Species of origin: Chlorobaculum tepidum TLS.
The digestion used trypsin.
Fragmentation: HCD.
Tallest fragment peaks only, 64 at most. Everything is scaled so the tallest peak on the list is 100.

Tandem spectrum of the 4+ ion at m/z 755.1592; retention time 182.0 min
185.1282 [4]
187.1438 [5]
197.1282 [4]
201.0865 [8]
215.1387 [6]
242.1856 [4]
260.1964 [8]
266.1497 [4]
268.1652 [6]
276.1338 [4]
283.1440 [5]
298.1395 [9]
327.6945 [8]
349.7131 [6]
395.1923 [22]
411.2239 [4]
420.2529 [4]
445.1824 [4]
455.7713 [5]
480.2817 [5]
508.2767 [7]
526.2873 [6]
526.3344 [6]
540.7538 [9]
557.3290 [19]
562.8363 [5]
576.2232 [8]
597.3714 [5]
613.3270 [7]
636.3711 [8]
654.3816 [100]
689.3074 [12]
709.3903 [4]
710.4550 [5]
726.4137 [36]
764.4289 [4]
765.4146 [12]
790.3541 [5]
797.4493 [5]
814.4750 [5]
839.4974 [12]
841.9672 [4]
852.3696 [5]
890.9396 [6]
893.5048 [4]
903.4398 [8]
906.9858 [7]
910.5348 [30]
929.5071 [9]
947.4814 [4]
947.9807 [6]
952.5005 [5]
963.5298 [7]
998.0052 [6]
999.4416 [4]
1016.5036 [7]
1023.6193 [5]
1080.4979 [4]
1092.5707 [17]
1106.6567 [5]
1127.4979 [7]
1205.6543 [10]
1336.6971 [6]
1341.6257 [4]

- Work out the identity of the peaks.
  260.1964 is y(2), 557.3290 is y(5), 654.3816 is y(6), 327.6945 is y(6)++, 929.5071 is y(8), 1092.5707 is y(9), 1205.6543 is y(10), 1336.6971 is y(11), 890.9396 is y(15)++, 947.4814 is y(16)++, 998.0052 is y(17)++, 201.0865 is b(2), 613.3270 is b(6), 726.4137 is b(7), 839.4974 is b(8), 420.2529 is b(8)++, 910.5348 is b(9), 455.7713 is b(9)++, 1023.6193 is b(10), 562.8363 is b(11)++, 906.9858 is b(17)++, 963.5298 is b(18)++, 242.1856 is y(2)-H2O, 636.3711 is y(6)-H2O, 764.4289 is y(7)-H2O, 765.4146 is y(7)-NH3, 709.3903 is b(7)-NH3, 893.5048 is b(9)-NH3, 1106.6567 is b(11)-H2O, 185.1282 is internal LA, 187.1438 is internal LT-CO, 197.1282 is internal LT-H2O, 215.1387 is internal LT, 266.1497 is internal PPA, 276.1338 is internal FQ, 298.1395 is internal PAE, 395.1923 is internal PPAE, 411.2239 is internal PAEI, 445.1824 is internal GYSH, 508.2767 is internal PPAEI, 947.9807 is y(16)++ 13C

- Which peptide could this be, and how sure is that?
  #1 AELKGNLLALTLGYSHMIYFQPPAEIK 99%

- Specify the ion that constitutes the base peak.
  The signal at m/z 654.3816 corresponds to y(6), namely the last 6 residues (PPAEIK), charge 1+.